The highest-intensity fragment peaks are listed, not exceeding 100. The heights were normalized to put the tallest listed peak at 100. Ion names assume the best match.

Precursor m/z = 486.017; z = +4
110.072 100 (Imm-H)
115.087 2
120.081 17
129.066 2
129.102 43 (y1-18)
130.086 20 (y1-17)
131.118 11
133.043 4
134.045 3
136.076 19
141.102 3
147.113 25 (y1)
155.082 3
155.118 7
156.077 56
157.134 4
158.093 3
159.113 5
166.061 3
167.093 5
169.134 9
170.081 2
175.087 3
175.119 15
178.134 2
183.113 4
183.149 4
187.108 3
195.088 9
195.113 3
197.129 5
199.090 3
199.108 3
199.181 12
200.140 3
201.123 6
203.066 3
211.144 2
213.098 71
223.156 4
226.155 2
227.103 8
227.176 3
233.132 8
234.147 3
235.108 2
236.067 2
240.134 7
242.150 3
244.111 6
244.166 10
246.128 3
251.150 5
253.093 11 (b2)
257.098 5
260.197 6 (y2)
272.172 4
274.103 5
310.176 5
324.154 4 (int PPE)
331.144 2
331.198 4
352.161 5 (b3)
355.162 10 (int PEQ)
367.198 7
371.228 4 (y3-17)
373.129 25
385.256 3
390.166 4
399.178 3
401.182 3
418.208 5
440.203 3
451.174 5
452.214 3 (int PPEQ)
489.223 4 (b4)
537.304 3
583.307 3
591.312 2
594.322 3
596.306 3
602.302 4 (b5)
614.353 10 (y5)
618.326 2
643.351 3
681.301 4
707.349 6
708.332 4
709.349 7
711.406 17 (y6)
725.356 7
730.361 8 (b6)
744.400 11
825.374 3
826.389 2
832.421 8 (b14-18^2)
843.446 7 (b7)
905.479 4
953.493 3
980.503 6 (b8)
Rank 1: DHVHLQLHHLPPEQLK [0.99]
Modified residues: none; Elemental formula: C88H137N27O23; Matched intensity: 36%; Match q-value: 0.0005; Protein match: Succinate dehydrogenase [ubiquinone] flavoprotein subunit, mitochondrial (LOC118271964, A0A9R0D881); Protein positions: 354-369; Protein's organism: Spodoptera frugiperda; Neutral mass: 1940.039 Da

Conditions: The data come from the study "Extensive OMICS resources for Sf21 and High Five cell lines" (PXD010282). Species in the dataset: Spodoptera frugiperda and Trichoplusia ni. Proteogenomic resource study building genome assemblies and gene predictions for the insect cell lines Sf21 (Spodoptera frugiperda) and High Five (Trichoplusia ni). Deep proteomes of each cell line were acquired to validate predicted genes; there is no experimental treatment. Conditions of this sample: strain: Sf21; material: cells; extract: tryptic peptides, high pH reversed-phase prefractionated; method: MaxQuant Andromeda peak list, HCD FTMS. Cleaved with trypsin. Charge deconvolution was applied to those fragments whose charge was readable.